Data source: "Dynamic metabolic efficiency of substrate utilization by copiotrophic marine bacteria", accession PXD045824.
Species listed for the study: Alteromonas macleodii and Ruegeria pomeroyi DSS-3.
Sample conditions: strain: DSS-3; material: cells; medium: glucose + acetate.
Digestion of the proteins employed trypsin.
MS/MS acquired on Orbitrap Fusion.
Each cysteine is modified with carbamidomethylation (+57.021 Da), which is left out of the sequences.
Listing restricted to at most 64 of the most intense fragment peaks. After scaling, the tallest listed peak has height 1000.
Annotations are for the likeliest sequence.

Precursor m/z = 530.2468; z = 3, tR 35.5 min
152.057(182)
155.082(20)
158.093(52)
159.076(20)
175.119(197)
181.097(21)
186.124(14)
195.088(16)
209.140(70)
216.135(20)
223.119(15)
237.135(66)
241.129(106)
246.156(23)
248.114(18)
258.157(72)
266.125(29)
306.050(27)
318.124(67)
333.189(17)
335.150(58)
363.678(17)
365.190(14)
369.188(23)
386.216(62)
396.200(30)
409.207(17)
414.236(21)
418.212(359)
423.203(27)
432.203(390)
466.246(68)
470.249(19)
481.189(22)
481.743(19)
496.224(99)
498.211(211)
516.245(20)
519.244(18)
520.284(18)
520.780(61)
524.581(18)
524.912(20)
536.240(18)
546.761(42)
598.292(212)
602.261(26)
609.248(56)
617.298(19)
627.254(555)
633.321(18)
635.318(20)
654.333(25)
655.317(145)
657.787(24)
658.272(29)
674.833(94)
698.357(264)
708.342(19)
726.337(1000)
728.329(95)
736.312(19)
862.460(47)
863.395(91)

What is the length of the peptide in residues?
It contains 13 residues.

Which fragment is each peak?
y1 +R: 175.119
y2 +C: 335.150
y3 +Y: 498.211
y4 +E: 627.254
y8++: 496.224
y10++ +PD: 602.261
b2 +TR: 258.157
b3 +Q: 386.216
b5 +PD: 598.292
b6 +G: 655.317
b7++ +A: 363.678
b8++ +H: 432.203
b9++ +V: 481.743
y1-NH3: 158.093
y2-NH3: 318.124
y3-NH3: 481.189
y4-H2O: 609.248
y11-NH3++: 657.787
b2-NH3: 241.129
b3-NH3: 369.188
b4-NH3: 466.246
b7-H2O: 708.342
b8-H2O++: 423.203
precursor-NH3+++: 524.581
int(HV-CO): 209.140
int(HV): 237.135
int(GAH): 266.125
int(GAHV): 365.190
precursor-NH3+++ isotope: 524.912

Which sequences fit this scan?
TRQPDGAHVEYCR, very high, 99%